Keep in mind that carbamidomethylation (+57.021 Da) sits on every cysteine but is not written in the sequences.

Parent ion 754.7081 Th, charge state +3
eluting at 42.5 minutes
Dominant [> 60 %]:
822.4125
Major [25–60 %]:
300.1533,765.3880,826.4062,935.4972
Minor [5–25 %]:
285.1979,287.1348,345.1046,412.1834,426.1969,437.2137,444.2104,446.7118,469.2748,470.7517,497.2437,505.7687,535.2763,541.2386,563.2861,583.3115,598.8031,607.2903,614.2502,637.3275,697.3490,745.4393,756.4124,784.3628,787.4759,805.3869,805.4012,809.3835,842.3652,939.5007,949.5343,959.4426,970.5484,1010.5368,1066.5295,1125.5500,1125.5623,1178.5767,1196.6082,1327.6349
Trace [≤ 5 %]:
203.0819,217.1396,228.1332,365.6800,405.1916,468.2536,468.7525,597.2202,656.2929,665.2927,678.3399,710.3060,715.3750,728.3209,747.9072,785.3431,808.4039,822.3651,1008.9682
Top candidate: VIAGGANNQ[Deamidated]LADAMIGQTVFDR [uncertain, 40%]; else VIAGGAN[Deamidated]NQLADAMIGQTVFDR [outside chance, 30%]; else VIAGGANN[Deamidated]QLADAMIGQTVFDR [outside chance, 30%]
The site of the modification is ambiguous.
Protein: Glutamate dehydrogenase/leucine dehydrogenase (CCNA_02164, A0A0H3CBC2)
Precursor neutral mass: 2261.102 Da
Peak annotations for the first candidate:
* 287.1348 = int. GQT
* 300.1533 = int. LAD
* 437.2137 = y3
* 468.2536 = y8^2
* 468.7525 = y8^2 iso1
* 469.2748 = b6
* 583.3115 = b7
* 637.3275 = y5
* 697.3490 = b8
* 765.3880 = y6
* 805.3869 = y7-17
* 808.4039 = b9-18
* 809.3835 = b9-17
* 822.4125 = y7
* 826.4062 = b9
* 935.4972 = y8
* 939.5007 = b10
* 1010.5368 = b11
* 1066.5295 = y9
* 1125.5500 = b12
* 1178.5767 = b13-18
* 1196.6082 = b13
* 1327.6349 = b14

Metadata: This one is from Caulobacter vibrioides NA1000. The sample: strain: NA1000; material: whole cells. Peptides were produced with trypsin as the protease. The peptides were measured on timsTOF Pro.